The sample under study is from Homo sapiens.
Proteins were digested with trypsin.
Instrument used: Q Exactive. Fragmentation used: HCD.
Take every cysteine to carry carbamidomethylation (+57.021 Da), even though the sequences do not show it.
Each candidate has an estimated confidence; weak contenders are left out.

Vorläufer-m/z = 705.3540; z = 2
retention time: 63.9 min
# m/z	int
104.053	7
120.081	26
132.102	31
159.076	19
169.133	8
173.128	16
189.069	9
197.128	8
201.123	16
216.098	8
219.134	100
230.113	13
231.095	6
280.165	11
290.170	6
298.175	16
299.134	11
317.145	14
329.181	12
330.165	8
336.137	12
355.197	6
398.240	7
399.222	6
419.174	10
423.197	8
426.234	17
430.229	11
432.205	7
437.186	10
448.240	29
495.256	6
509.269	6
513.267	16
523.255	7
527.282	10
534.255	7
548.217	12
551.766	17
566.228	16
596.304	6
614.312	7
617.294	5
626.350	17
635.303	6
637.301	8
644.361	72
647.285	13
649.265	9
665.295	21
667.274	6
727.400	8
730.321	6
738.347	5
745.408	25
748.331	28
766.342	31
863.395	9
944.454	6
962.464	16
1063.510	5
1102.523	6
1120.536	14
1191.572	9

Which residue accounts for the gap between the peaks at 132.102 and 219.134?
The interval measures 87.032 and matches serine (S), residue mass 87.032.

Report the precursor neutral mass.
First m/z − 1.00728, then × 2: 1408.693 Da.

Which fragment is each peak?
132.102 y1 | 219.134 y2 | 290.170 y3 | 448.240 y5 | 644.361 y7 | 745.408 y8 | 189.069 b2 | 336.137 b3 | 437.186 b4 | 566.228 b5 | 665.295 b6 | 766.342 b7 | 863.395 b8 | 962.464 b9 | 1063.510 b10 | 1120.536 b11 | 1191.572 b12 | 201.123 y2-H2O | 329.181 y4-H2O | 430.229 y5-H2O | 626.350 y7-H2O | 727.400 y8-H2O | 419.174 b4-H2O | 548.217 b5-H2O | 647.285 b6-H2O | 748.331 b7-H2O | 944.454 b9-H2O | 1102.523 b11-H2O | 637.301 a6 | 738.347 a7 | 159.076 int(TG) | 169.133 int(PV-CO) | 197.128 int(PV) | 216.098 int(GAS) | 230.113 int(TGA) | 231.095 int(TE) | 280.165 int(VTP-H2O) | 298.175 int(VTP) | 317.145 int(TGAS) | 330.165 int(TEV) | 355.197 int(PVTG) | 399.222 int(TPVT) | 426.234 int(PVTGA) | 513.267 int(PVTGAS) | 104.053 M immonium | 120.081 F immonium

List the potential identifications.
MGFTEVTPVTGASL
Posterior probability: 0.98

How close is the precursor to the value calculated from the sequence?
Since the calculated m/z is 705.3527, the error works out to +1.9 ppm.

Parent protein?
Double-stranded RNA-specific adenosine deaminase (ADAR, P55265), residues 802 to 815.

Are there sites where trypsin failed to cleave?
No, none.

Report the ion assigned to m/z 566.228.
The signal at m/z 566.228 corresponds to b5, namely the first 5 residues (MGFTE), charge 1+.